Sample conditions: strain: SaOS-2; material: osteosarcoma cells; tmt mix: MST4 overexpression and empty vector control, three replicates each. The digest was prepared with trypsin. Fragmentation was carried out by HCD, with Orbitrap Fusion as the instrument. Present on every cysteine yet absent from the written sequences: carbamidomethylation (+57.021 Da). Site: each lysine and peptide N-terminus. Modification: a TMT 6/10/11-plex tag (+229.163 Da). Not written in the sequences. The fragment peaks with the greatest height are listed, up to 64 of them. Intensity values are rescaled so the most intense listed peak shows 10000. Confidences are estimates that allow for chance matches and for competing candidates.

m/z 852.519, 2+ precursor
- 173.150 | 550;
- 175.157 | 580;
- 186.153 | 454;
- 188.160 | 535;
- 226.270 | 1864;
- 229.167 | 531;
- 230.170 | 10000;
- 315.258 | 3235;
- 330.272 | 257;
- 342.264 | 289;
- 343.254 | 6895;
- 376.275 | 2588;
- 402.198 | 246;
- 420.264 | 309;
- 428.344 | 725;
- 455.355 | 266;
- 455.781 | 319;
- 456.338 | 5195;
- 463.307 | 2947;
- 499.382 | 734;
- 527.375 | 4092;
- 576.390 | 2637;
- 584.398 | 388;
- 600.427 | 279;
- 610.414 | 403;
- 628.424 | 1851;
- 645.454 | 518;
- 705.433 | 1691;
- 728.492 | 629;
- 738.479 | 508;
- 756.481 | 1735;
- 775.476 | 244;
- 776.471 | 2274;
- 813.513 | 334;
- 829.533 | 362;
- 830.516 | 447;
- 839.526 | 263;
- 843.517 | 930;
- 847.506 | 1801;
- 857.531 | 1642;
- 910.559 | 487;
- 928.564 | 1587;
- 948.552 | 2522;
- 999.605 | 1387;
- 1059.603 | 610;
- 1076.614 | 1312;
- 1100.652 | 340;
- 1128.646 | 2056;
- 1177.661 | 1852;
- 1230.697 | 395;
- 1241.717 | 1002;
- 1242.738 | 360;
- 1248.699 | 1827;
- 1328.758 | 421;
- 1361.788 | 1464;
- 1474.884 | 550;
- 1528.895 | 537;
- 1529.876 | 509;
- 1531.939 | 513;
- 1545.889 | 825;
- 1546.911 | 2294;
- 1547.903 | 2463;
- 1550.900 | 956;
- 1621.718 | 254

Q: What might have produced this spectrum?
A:
1) LLATQTAAELSK | 99%

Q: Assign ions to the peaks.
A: 230.170: cleaved tag | 315.258: a1 | 343.254: b1 | 376.275: y1 | 402.198: internal-ATQT | 428.344: a2 | 456.338: b2 | 463.307: y2 | 499.382: a3 | 527.375: b3 | 576.390: y3 | 600.427: a4 | 610.414: b4-H2O | 628.424: b4 | 705.433: y4 | 756.481: b5 | 776.471: y5 | 829.533: a6 | 839.526: b6-H2O | 843.517: prec-H2O++ | 847.506: y6 | 857.531: b6 | 910.559: b7-H2O | 928.564: b7 | 948.552: y7 | 999.605: b8 | 1076.614: y8 | 1100.652: a9 | 1128.646: b9 | 1177.661: y9 | 1230.697: y10-H2O | 1248.699: y10 | 1328.758: b11 | 1361.788: y11